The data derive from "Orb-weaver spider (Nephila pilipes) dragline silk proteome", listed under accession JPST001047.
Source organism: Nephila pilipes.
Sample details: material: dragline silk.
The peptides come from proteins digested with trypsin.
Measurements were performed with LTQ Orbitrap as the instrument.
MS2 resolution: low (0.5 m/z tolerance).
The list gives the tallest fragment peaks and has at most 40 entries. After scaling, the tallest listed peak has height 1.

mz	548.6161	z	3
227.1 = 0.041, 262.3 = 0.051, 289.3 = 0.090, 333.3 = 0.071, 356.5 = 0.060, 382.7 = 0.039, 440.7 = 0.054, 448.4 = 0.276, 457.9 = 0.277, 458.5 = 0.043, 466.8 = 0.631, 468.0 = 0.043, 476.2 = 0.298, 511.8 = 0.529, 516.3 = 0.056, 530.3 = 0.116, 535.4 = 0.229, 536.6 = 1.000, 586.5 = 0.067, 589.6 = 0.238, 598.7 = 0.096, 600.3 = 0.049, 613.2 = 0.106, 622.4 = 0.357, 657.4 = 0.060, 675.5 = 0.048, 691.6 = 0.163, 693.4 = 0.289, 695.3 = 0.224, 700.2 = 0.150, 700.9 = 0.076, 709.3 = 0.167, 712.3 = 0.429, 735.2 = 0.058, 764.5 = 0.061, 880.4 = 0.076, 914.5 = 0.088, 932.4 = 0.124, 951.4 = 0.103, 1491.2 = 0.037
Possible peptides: {"ILGGNSAVPAAASSDASR": "99%"}
Intensity explained: 73%
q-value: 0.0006
Protein match: Major ampullate spidroin 1D variant 1 (MaSp1D1, A0A8X6QZ34)
Residues: 1160-1177
Taxon: Nephila pilipes
Annotation: y_10^2 = 466.8, b_12^2 = 511.8, b_8 = 712.3, y_6 = 622.4, b_11^2 = 476.2, y_7 = 693.4, y_10-H2O^2 = 457.9, y_4 = 448.4, y_5 = 535.4, b_8-NH3 = 695.3, y_16^2 = 709.3, b_16^2 = 691.6, y_16-H2O^2 = 700.2, y_10 = 932.4, b_7 = 613.2, b_11 = 951.4, b_14^2 = 598.7, y_10-H2O = 914.5, b_10 = 880.4, y_3 = 333.3, y_13-H2O^2 = 586.5, y_8 = 764.5, y_11^2 = 516.3, b_10^2 = 440.7, y_2 = 262.3, y_7-H2O = 675.5, b_2 = 227.1, y_8^2 = 382.7